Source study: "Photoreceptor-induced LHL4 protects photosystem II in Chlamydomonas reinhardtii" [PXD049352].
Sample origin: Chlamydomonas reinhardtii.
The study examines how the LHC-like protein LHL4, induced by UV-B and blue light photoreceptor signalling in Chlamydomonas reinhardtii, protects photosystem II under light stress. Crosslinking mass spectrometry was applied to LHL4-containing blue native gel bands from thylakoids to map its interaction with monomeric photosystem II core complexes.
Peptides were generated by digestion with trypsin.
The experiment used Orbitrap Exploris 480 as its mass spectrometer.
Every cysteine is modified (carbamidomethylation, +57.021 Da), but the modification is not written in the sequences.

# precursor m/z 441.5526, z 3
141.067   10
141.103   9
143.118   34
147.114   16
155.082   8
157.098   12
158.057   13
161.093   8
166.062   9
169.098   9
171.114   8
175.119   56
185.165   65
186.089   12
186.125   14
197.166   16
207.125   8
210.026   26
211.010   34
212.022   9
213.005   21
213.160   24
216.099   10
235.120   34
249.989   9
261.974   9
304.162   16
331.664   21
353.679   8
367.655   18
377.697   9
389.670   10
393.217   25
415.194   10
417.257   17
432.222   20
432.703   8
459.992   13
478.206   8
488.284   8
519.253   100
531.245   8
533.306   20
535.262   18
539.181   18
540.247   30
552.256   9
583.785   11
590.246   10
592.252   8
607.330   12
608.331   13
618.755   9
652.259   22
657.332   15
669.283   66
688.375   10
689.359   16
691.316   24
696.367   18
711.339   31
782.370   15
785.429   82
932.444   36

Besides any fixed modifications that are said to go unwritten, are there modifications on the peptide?
Yes, it has deamidation on N7.

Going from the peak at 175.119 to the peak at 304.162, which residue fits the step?
Taking the difference yields 129.043, in agreement with glutamate (E), residue mass 129.043.

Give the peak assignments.
m/z 157.098: b2
m/z 175.119: y1
m/z 304.162: y2
m/z 415.194: y3-NH3
m/z 432.222: y3
m/z 478.206: PHGAN[+0.9840] internal
m/z 519.253: y4
m/z 583.785: y11++
m/z 689.359: y6
m/z 691.316: b8
m/z 932.444: y9

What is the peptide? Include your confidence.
{"GVPHGAN[+0.9840]GLSQER": 0.95}

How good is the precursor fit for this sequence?
The computed m/z is 441.5531; the error is therefore -1.1 ppm.

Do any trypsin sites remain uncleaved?
Missed sites: 0.

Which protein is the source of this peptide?
Amine oxidase domain-containing protein (CHLRE_13g587500v5, A0A2K3D0T7), residues 527 to 539.